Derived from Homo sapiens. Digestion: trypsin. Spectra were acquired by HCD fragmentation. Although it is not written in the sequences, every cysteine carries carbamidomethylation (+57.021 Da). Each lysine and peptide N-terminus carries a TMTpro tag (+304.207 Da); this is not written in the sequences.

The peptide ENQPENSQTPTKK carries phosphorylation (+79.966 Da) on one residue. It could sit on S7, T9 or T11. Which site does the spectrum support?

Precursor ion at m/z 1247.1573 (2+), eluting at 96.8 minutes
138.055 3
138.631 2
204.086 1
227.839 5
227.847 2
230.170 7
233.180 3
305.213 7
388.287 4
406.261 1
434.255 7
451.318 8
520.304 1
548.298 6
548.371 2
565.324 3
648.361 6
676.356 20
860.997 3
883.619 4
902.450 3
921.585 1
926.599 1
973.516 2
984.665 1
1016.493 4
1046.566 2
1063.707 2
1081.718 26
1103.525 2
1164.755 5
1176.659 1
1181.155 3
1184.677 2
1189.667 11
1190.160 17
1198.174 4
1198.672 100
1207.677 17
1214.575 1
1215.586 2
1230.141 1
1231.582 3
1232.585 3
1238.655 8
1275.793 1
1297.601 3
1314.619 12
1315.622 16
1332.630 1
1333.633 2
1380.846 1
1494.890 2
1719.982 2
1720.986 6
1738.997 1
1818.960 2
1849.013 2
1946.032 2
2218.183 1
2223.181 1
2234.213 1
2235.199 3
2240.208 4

For b7 at 1103.525 and b8 at 1231.582, T9 gives a match and placement on S7 gives none. Agreement with y3 at 984.665 and y4 at 1081.718 is found for T9 but not for T11. T9 bears the modification, and the peptide is ENQPENSQT[+79.9663]PTKK.

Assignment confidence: 98%
Peak labels: y1 +K = 451.318, y2 +K = 883.619, y3 +T = 984.665, y4 +P = 1081.718, y11 = 1946.032, y11^2 = 973.516, b1 +E = 434.255, b2 +N = 548.298, b3 +Q = 676.356, b5 +PE = 902.450, b6 +N = 1016.493, b7 +S = 1103.525, b8 +Q = 1231.582, y4-H2O = 1063.707, y5-H3PO4 = 1164.755, y10-H3PO4 = 1719.982, b9-H3PO4 = 1314.619, a1 = 406.261, a2 = 520.304, a3 = 648.361, precursor-H3PO4^2 = 1198.174, precursor-NH3^2 = 1238.655, intact tag = 305.213, b8 M+1 = 1232.585, b9-H3PO4 M+1 = 1315.622